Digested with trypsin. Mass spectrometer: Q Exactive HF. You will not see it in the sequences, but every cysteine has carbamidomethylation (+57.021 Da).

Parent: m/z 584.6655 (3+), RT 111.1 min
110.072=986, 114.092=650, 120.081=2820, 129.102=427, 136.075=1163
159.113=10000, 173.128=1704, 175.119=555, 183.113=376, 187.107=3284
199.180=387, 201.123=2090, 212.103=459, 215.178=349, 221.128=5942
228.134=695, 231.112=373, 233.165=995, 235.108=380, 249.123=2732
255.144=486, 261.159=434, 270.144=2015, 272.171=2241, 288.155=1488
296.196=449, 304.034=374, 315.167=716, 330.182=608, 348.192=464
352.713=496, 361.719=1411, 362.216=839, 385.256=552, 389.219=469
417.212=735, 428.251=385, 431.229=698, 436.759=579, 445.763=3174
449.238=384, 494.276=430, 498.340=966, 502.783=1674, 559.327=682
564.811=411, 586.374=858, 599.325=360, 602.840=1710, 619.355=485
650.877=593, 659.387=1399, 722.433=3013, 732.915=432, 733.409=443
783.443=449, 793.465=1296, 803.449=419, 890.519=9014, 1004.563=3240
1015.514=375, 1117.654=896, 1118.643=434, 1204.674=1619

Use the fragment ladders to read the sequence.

The neutral mass is 1750.975 Da for the 3+ precursor at m/z 584.6655.

Start at 19.018 (water plus a proton) and follow the y series from the C-terminus:
y1 175.119: +156.101 = R
y2 272.171: +97.052 = P
y3 385.256: +113.085 = L/I
y4 498.340: +113.084 = L/I
y6 722.433: +224.093 = a gap, perhaps H + S
y7 793.465: +71.032 = A
y8 890.519: +97.054 = P
y9 1004.563: +114.044 = N
y10 1117.654: +113.091 = L/I
y11 1204.674: +87.020 = S
The whole peptide (MH+) lies 547.31 above the last y ion, matching a stretch that the mass alone does not identify

b ladder (N-terminus first), start = proton (1.007):
b2 187.107: +186.100 = a gap, perhaps S + V
b3 288.155: +101.048 = T

From b 288.155, y 1204.674 and the neutral mass: 260.16 = a gap, perhaps F + L/I

That gives [186.100]T[260.16]SLNPA[224.093]LLPR; these steps do not settle the rest. I and L are not distinguished.

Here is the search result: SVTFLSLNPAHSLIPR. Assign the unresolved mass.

SV accounts for the 186.100 gap (calc. 186.100).
FL accounts for the 260.16 gap (calc. 260.152).
HS accounts for the 224.093 gap (calc. 224.091).
Whole peptide: calculated 1750.973 Da, measured 1750.975.

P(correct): 99%
Annotated peaks:
175.12	y1
272.17	y2
385.26	y3
498.34	y4
722.43	y6
361.72	y6++
793.47	y7
890.52	y8
445.76	y8++
1004.56	y9
502.78	y9++
1117.65	y10
559.33	y10++
1204.67	y11
602.84	y11++
659.39	y12++
732.92	y13++
783.44	y14++
187.11	b2
288.16	b3
255.14	y2-NH3
352.71	y6-H2O++
436.76	y8-H2O++
494.28	y9-NH3++
650.88	y12-NH3++
270.14	b3-H2O
417.21	b4-H2O
159.11	a2
173.13	internal VT-CO
183.11	internal VT-H2O
201.12	internal VT
212.10	internal NP
221.13	internal TF-CO
228.13	internal LN
231.11	internal TF-H2O
233.17	internal FL-CO
249.12	internal TF
261.16	internal FL
315.17	internal SLN
330.18	internal VTF-H2O
348.19	internal VTF
428.25	internal LSLN
449.24	internal TFLS
619.36	internal PAHSLI
110.07	immonium H
120.08	immonium F